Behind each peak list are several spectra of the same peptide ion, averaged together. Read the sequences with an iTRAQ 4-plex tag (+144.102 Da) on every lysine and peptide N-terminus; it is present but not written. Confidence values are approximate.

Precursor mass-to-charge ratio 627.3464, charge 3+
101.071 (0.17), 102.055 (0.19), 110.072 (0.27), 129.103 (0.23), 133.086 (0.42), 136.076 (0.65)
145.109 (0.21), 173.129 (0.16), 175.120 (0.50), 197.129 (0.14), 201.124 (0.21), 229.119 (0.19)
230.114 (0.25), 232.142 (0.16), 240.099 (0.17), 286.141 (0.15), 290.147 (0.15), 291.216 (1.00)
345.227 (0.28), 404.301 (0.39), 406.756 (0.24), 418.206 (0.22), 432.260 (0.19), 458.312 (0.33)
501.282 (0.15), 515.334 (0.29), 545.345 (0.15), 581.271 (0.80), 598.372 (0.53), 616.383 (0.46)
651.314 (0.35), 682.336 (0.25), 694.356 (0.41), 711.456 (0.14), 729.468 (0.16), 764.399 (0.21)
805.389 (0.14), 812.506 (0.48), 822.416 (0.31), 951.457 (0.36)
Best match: SILGTLTVEQIYQDR
Certainty: 0.99
Modifications: only the fixed ones; Elemental formula: C80[13C]3H138N21[15N]O27; Monoisotopic mass: 1879.0173 Da; Matched intensity: 62%; Bond coverage: 13 of 14
Peak annotations:
- y4+, 581.27
- immonium Y, 136.08
- b5-H2O+, 598.37
- y1+, 175.12
- b7-H2O+, 812.51
- b5+, 616.38
- y5+, 694.36
- y7+, 951.46
- b3+, 458.31
- y6+, 822.42
- b4+, 515.33
- b2+, 345.23
- y3+, 418.21
- TV internal, 201.12
- whole tag, 145.11
- immonium E, 102.06
- VE internal, 229.12
- immonium Q, 101.07
- TV-CO internal, 173.13
- b6+, 729.47
- b1+, 232.14
- y2+, 290.15
- y6-NH3+, 805.39
- b6-H2O+, 711.46

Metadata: Sample from Plasmodium falciparum. Fragmentation type: HCD.